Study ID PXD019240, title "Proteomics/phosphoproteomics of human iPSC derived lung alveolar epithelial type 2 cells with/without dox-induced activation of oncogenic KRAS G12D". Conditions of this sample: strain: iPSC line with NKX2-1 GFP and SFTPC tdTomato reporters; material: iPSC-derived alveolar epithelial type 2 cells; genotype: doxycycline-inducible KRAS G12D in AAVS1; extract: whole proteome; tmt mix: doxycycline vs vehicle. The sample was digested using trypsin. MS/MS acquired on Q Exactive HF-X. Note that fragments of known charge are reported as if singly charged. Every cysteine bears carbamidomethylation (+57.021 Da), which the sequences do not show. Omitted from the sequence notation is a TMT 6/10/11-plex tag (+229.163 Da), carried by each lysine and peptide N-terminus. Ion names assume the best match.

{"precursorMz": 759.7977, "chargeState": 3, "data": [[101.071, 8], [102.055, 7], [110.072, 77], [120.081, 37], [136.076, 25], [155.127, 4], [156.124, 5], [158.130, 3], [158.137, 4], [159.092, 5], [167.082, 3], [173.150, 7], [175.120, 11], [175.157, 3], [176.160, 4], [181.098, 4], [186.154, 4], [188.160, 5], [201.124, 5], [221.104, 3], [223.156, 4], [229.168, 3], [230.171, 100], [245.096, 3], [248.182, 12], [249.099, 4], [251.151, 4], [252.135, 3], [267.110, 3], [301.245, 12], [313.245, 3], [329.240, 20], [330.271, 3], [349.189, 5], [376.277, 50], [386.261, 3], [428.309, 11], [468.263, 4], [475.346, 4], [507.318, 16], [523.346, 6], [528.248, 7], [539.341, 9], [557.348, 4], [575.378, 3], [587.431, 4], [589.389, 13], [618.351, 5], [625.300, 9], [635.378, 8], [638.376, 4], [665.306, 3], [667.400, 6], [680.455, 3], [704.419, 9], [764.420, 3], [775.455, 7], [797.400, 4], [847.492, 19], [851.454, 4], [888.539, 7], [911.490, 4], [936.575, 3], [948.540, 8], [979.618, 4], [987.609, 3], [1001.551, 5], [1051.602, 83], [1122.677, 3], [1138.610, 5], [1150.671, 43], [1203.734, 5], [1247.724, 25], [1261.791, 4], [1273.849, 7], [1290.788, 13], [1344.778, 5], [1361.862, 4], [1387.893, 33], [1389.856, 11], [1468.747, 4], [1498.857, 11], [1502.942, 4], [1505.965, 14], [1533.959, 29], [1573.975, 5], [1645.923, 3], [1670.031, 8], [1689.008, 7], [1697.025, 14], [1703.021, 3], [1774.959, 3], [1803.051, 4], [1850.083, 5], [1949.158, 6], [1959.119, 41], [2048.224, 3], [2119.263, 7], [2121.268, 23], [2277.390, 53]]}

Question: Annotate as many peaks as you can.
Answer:
m/z 101.07: imm(Q)
m/z 102.06: imm(E)
m/z 120.08: imm(F)
m/z 230.17: intact tag
m/z 301.25: a1
m/z 329.24: b1
m/z 376.28: y1
m/z 428.31: b2
m/z 475.35: y2
m/z 575.38: b3
m/z 589.39: y3
m/z 704.42: b4
m/z 775.46: y5
m/z 888.54: y6
m/z 987.61: y7
m/z 1290.79: b7
m/z 1361.86: a8
m/z 1389.86: b8
m/z 1502.94: b9
m/z 1573.98: b10
m/z 1689.01: b11
m/z 1703.02: y11
m/z 1803.05: b12
m/z 1850.08: y12
m/z 1949.16: y13
m/z 2277.39: p

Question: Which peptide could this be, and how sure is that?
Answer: VVFEQTKVIADNVK (prob. 99%)

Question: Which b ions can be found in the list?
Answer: b1, b2, b3, b4, b7, b8, b9, b10, b11 and b12.